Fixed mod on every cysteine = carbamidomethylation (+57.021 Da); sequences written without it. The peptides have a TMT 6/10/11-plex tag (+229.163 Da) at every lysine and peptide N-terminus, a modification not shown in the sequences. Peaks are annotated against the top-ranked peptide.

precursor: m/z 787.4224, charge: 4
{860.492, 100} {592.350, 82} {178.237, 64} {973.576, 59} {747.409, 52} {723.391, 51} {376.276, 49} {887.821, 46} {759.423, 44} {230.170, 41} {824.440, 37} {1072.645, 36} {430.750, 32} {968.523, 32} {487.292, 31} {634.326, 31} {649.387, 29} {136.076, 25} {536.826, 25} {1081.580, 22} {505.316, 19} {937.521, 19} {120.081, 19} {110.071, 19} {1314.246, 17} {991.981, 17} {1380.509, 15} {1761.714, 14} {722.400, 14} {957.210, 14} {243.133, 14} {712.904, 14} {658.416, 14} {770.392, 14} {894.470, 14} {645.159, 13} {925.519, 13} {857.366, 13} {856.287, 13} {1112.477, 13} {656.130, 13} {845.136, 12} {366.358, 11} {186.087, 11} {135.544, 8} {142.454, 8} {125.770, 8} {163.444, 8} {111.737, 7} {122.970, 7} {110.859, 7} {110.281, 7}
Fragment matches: 136.076 = imm(Y), 186.087 = internal NA, 230.170 = whole tag, 376.276 = y1, 505.316 = y2, 592.350 = y3, 634.326 = b4, 723.391 = y4, 747.409 = b5, 824.440 = y5, 860.492 = b6, 937.521 = y6, 973.576 = b7, 1072.645 = b8, 1081.580 = y8
Best hit: TTSDLLLVMSNLYSLNAGSLTMSEK 99%
Calculated monoisotopic mass: 3145.6656 Da; Matched intensity: 49%; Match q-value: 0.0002; Order not fixed by the main ion series: T1-D4, M9-A17, G18-S19

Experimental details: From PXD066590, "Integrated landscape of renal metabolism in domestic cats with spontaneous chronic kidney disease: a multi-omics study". In terms of species, the sample is from Felis catus. The sample: material: kidney medulla. The protease here was trypsin. The instrument used was Orbitrap Fusion Lumos.